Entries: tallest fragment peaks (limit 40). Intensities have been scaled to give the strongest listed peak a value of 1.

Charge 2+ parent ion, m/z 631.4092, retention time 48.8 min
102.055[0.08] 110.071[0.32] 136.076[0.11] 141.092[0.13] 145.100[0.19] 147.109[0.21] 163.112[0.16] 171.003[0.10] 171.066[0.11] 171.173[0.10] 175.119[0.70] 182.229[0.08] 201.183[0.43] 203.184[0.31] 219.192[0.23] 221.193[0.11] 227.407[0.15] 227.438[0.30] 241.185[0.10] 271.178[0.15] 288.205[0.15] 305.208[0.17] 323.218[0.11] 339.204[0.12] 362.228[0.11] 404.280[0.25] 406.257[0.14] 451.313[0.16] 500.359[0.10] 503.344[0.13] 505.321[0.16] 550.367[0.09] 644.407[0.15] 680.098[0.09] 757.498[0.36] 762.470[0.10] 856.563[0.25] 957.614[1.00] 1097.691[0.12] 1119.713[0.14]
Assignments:
175.119	y1 +R
288.205	y2 +L
500.359	y4 +VL
644.407	y6 +GS
757.498	y7 +I
856.563	y8 +V
406.257	b1 +[+304.2054]-T
505.321	b2 +V
762.470	b5 +IGS
271.178	y2-NH3
First choice: [+304.2054]-TVIGSVLLR, 0.99
Calculated mass: 1260.8072 Da
Bonds covered: 6 of 8
Protein match: AP-3 complex subunit beta (AP3B1, A0A452F703)
Location: 1067-1075
Organism: Capra hircus
Neutral mass: 1260.804 Da
Residues the ladder does not order: G4-S5, V6-L7

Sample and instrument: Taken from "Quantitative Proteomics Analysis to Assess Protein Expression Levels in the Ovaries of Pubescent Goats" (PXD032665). The sample was sourced from Capra hircus. Sample details: strain: Anhui white goat; material: ovary; itraq mix: prepubertal and pubertal ovaries. Enzyme used for proteolysis: trypsin. Spectra were acquired on Q Exactive HF.